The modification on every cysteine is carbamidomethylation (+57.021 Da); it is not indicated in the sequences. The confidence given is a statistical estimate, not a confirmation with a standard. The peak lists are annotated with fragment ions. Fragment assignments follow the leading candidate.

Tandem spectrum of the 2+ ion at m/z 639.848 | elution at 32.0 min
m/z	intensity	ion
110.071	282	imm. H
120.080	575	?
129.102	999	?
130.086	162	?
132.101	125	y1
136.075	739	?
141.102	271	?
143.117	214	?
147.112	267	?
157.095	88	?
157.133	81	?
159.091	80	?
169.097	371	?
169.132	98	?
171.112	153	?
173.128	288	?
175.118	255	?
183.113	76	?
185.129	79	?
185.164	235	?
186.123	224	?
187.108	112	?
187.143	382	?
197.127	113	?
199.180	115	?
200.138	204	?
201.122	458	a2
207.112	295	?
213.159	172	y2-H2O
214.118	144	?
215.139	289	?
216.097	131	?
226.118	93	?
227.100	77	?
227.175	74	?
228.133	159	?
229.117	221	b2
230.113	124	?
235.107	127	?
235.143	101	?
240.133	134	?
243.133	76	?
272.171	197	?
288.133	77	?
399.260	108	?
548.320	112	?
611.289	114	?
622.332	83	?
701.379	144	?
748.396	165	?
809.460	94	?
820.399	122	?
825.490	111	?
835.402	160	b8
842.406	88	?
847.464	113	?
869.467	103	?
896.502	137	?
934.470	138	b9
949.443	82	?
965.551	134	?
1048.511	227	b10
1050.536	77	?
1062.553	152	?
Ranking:
- VEGGQHLNVNVL 0.65

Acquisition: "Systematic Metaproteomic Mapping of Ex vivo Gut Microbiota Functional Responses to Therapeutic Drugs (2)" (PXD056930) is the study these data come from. Digest: trypsin. For these measurements the instrument was Orbitrap Exploris 480 and fragmentation was done by HCD.